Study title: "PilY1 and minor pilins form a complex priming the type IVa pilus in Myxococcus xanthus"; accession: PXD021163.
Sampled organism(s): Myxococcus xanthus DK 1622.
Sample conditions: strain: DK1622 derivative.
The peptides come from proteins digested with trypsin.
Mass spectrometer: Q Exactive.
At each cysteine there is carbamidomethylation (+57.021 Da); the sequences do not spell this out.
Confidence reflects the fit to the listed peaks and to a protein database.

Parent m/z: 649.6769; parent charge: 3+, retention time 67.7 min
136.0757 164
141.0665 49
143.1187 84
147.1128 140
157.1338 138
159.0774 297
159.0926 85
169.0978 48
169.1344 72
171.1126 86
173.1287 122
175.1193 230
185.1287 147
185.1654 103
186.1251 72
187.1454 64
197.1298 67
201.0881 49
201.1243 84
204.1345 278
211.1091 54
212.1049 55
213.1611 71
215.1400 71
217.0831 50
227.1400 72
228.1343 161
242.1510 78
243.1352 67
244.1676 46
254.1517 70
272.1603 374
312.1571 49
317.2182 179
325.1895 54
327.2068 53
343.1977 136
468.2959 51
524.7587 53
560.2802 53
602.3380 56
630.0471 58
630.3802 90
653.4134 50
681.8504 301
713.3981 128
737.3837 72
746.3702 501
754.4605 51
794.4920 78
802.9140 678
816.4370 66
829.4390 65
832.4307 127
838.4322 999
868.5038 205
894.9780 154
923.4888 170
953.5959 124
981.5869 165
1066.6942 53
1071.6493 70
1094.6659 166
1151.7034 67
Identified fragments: 175.1193 y(1) +R, 832.4307 y(7), 681.8504 y(11)²⁺, 746.3702 y(12)²⁺ +E, 802.9140 y(13)²⁺ +L, 838.4322 y(14)²⁺ +A, 894.9780 y(15)²⁺ +L, 923.4888 y(16)²⁺ +G, 159.0774 b(2) +TG, 272.1603 b(3) +L, 343.1977 b(4) +A, 141.0665 b(2)-H2O, 254.1517 b(3)-H2O, 325.1895 b(4)-H2O, 244.1676 a(3), 143.1187 internal GL-CO, 157.1338 internal LA-CO, 171.1126 internal GL, 185.1287 internal LA, 187.1454 internal TI-CO, 197.1298 internal TI-H2O, 215.1400 internal TI, 242.1510 internal GLA, 243.1352 internal LE, 468.2959 internal TIRP, 159.0926 Imm-W
Top candidate: TGLALECTIRPTSVWSR
P(correct): 99%
Also possible: none found
Mass error: +2.3 ppm
Bond coverage: 8 of 16
Protein: Aspartyl/glutamyl-tRNA(Asn/Gln) amidotransferase subunit B (gatB, Q1DCA2)
Position in protein: 65-81
Organism: Myxococcus xanthus
Stretches of unproven order: C7-R10, P11-S16
Further peaks fit a co-eluting peptide: GRLNVLTNILGK (2+, m/z 649.40): 147.1128 y(1), 204.1345 y(2), 317.2182 y(3), 653.4134 b(6), 754.4605 b(7), 868.5038 b(8), 981.5869 b(9), 1094.6659 b(10)